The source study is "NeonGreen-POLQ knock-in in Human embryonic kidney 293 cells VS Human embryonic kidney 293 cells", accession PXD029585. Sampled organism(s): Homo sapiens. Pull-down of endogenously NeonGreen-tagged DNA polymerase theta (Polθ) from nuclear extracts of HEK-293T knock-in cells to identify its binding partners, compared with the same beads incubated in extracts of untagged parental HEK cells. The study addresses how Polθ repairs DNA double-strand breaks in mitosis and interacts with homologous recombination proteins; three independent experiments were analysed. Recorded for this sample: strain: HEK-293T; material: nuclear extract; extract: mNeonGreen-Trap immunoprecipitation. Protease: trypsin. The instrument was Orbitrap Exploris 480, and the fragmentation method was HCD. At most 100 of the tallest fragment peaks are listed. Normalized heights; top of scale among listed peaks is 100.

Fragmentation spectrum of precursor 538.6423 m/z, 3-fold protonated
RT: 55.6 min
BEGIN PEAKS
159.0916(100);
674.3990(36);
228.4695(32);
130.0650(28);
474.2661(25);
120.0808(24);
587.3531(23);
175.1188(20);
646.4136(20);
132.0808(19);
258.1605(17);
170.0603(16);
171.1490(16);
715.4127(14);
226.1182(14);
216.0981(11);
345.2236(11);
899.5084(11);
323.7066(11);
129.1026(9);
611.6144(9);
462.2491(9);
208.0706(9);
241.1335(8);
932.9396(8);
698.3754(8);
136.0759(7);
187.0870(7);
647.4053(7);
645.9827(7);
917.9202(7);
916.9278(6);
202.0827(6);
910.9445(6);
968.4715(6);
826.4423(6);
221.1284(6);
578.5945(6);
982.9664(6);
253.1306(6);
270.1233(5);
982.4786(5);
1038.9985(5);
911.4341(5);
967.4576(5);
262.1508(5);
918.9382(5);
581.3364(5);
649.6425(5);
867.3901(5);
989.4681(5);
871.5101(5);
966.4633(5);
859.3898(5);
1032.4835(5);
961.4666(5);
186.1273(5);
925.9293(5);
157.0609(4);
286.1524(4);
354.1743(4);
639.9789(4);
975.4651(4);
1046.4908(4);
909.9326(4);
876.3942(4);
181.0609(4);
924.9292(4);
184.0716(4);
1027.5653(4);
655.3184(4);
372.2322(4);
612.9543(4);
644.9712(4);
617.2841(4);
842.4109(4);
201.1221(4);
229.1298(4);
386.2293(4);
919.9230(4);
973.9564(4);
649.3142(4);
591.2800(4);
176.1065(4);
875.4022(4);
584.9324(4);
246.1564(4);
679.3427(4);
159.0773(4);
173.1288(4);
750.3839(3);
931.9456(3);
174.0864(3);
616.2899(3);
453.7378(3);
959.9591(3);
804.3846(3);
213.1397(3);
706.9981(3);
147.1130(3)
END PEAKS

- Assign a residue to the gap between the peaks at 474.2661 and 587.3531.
  Peak-to-peak difference 113.0870; matches leucine or isoleucine (L/I), residue mass 113.0841.

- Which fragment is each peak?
  y1 +R = 175.1188, y2 +A = 246.1564, y3 +V = 345.2236, y4 +E = 474.2661, y5 +I = 587.3531, y6 +Q = 715.4127, b6 = 674.3990, b7 2+ +P = 386.2293, b8 +Q = 899.5084, b9 +Q = 1027.5653, y2-NH3 = 229.1298, y6-NH3 = 698.3754, y7-NH3 = 826.4423, y8-NH3 2+ = 462.2491, a2 = 221.1284, a8 = 871.5101, internal PQQ = 354.1743, imm. F = 120.0808

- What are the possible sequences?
  FTIRGVPQQIEVAR - almost certain, 99%

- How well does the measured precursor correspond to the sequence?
  A theoretical m/z of 538.6423 puts the error at +0.1 ppm.

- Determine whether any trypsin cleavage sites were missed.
  Yes, 1: after R4.

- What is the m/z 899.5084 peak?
  For m/z 899.5084, the assignment is b8: the first 8 residues (FTIRGVPQ), charge 1+.